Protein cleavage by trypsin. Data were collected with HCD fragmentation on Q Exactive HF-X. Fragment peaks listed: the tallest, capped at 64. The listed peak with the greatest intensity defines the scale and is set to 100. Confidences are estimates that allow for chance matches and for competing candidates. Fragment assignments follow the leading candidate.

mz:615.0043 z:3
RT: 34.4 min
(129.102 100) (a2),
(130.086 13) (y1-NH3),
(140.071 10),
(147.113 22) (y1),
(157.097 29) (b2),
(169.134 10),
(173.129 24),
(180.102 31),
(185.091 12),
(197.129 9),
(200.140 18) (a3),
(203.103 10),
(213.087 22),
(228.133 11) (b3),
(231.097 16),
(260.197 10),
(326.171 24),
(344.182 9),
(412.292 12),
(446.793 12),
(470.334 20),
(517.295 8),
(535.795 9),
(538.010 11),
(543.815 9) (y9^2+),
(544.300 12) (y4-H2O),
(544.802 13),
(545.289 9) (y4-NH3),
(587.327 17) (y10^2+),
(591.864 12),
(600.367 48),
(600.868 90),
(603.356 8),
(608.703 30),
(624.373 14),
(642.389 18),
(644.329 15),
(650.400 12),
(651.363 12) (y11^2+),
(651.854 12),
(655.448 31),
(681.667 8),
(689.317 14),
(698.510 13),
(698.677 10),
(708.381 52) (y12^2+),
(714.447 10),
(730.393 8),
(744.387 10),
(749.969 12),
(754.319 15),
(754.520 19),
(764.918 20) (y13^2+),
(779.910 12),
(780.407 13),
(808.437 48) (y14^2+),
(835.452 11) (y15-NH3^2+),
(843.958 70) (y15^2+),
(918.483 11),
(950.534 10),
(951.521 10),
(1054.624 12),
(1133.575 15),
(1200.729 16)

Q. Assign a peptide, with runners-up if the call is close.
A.
1. GVASLNQSALSRPMQRK | 99%
Likely also present: ETLAKVPPNHVGKPLLK (3+, m/z 614.37): b2 = 231.097; y2 = 260.197; b3 = 344.182; y4 = 470.334; y6 = 655.448; y7 = 754.520; b9 = 950.534